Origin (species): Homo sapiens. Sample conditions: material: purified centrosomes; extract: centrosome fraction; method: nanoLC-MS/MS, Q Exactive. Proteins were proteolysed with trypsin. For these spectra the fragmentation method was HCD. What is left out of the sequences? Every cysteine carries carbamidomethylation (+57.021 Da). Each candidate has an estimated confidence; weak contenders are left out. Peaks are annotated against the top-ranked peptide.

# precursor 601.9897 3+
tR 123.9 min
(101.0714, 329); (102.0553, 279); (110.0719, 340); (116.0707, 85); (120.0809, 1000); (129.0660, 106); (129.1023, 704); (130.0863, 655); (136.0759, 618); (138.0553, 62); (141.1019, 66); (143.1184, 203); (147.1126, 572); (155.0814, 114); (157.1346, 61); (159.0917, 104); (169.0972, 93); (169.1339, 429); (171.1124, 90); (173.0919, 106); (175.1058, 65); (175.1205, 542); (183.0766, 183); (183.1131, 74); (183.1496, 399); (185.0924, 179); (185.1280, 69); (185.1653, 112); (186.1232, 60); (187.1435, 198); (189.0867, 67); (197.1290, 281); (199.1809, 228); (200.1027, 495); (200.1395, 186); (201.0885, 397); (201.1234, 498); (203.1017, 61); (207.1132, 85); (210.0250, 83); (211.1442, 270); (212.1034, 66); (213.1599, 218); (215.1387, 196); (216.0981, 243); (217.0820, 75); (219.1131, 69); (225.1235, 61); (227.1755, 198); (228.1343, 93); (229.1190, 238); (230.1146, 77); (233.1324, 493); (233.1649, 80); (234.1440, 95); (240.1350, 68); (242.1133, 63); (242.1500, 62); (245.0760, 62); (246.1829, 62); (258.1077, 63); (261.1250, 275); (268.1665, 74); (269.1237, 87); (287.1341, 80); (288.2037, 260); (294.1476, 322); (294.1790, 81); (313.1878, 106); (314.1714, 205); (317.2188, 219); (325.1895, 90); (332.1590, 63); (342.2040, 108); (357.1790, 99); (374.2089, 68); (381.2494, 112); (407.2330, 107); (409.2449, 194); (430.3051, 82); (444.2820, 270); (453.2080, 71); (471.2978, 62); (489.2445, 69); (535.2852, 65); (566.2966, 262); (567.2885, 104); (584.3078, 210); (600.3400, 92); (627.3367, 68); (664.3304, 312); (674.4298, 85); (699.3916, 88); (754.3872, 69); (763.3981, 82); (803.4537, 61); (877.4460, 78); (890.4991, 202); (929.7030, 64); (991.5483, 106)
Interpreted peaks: 147.1126 y1 +K, 294.1476 y2 +M(ox), 407.2330 y3 +L, 535.2852 y4 +Q, 664.3304 y5 +E, 763.3981 y6 +V, 877.4460 y7 +N, 201.0885 b2 +EA, 314.1714 b3 +L, 129.1023 y1-H2O, 130.0863 y1-NH3, 183.0766 b2-H2O, 409.2449 b4-H2O, 102.0553 a1, 173.0919 a2, 101.0714 immonium Q
Peptide call: EALIAQISTNVEQLM(ox)K (firm)
PTMs: oxidation on M15
Formula: C77H134N20O27S
Share of listed intensity explained: 25%
From protein: IQ calmodulin-binding motif-containing protein 1 (IQCB1, Q15051)
Protein's organism: Homo sapiens
Probably mixed in: TTQSALPLTSEMLIAVK (3+, m/z 601.67): 203.1017 b2, 246.1829 y2, 317.2188 y3, 430.3051 y4, 674.4298 y6, 890.4991 y8, 991.5483 y9